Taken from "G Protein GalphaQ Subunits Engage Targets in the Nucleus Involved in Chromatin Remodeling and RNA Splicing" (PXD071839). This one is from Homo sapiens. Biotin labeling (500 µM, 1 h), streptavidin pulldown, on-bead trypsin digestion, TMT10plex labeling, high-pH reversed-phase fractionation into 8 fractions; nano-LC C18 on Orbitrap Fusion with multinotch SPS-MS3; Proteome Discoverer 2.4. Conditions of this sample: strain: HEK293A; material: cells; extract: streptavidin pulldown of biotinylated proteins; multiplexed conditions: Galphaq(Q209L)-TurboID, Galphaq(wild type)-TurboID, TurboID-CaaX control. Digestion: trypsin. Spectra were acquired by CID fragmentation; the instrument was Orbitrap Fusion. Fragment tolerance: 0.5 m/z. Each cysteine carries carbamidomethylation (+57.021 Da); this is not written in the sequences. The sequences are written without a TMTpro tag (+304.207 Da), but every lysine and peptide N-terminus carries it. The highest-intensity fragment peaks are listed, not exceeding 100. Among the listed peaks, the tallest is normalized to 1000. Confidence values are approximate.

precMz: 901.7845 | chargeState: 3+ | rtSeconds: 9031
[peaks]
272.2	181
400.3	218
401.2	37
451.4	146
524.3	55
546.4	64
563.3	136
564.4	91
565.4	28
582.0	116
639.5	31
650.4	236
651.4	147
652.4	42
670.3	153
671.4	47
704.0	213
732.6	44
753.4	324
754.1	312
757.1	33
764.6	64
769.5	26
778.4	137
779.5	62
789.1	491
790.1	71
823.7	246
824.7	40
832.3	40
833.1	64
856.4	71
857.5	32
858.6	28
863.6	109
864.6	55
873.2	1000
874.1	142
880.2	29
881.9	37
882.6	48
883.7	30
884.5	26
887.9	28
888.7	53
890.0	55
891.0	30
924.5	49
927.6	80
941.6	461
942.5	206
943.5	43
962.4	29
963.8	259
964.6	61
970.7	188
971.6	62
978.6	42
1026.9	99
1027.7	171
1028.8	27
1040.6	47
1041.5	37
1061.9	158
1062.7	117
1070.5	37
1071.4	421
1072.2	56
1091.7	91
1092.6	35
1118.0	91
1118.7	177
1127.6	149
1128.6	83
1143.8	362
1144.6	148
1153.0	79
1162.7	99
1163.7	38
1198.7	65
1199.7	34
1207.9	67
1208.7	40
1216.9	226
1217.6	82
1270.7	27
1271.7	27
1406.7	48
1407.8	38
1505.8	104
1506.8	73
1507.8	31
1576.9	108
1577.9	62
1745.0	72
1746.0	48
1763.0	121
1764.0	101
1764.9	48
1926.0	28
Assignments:
m/z 272.2: y2+
m/z 400.3: y3+
m/z 401.2: y3+ isotope
m/z 563.3: y4+
m/z 582.0: b8++
m/z 650.4: y5+
m/z 704.0: b10++
m/z 753.4: b11++
m/z 764.6: b4+
m/z 778.4: y6+
m/z 779.5: y6+ isotope
m/z 789.1: b12++
m/z 823.7: b13-H2O++
m/z 863.6: b5+ or y15++
m/z 873.2: b14-H2O++
m/z 881.9: b14++
m/z 924.5: y7-NH3+
m/z 941.6: y7+
m/z 942.5: y7+ isotope
m/z 963.8: b15++
m/z 970.7: y17++
m/z 978.6: b6+
m/z 1027.7: b16++
m/z 1040.6: y8+
m/z 1041.5: y8+ isotope
m/z 1071.4: b17++
m/z 1091.7: b7+
m/z 1092.6: b7+ isotope
m/z 1127.6: y9+
m/z 1128.6: y9+ isotope
m/z 1143.8: b18-H2O++
m/z 1162.7: b8+
m/z 1163.7: b8+ isotope
m/z 1198.7: y10+
m/z 1199.7: y10+ isotope
m/z 1216.9: b19++
m/z 1406.7: b10+
m/z 1407.8: b10+ isotope
m/z 1505.8: b11+
m/z 1506.8: b11+ isotope
m/z 1576.9: b12+
m/z 1577.9: b12+ isotope
m/z 1745.0: b14-H2O+
m/z 1746.0: b14-H2O+ isotope
m/z 1763.0: b14+
m/z 1764.0: b14+ isotope
m/z 1926.0: b15+
Likeliest peptide: GCELVDLADEVASVYQSYQPR
Estimated confidence: very strong
Modifications: only the fixed ones; Chemical formula: C111[13C]7H184N28[15N]2O40S; Theoretical neutral mass: 2702.3182 Da; Mass error: +5.0 ppm; Matched intensity: 67%; Backbone bonds with an ion: 14 of 20; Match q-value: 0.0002; Protein match: Mitochondrial antiviral-signaling protein (MAVS, Q7Z434); Position in protein: 78-98